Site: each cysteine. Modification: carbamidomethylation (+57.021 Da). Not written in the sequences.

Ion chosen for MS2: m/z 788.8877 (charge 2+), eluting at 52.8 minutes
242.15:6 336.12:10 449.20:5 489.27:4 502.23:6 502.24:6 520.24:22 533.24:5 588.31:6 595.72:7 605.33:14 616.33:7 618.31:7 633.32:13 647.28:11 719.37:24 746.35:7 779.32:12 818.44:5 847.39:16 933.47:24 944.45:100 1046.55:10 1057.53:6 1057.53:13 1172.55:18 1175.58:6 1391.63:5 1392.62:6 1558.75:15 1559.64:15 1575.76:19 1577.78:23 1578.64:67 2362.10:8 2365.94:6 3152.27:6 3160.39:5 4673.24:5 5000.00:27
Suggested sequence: ALGYDLPTVDDNQR 99%
Modified residues: none
Formula: C67H105N19O25
Calculated mass: 1575.7529 Da
Precursor mass error: +5.0 ppm
Explained intensity: 42%
Order not shown by the fragments: A1-L2, D10-R14
Annotation:
ion	m/z
y8	944.45
b5	520.24
y10	1172.55
y7	847.39
a6	605.33
b6	633.32
y5	647.28
internal GYD	336.12
y6	746.35
b3	242.15
y9	1057.53
y12	1392.62
b5-H2O	502.23
internal LGYD	449.20

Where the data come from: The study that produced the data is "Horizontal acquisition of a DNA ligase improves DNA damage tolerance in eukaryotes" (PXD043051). The sample material stems from Adineta vaga. The sample was digested using trypsin. What were the spectra measured on? timsTOF Pro.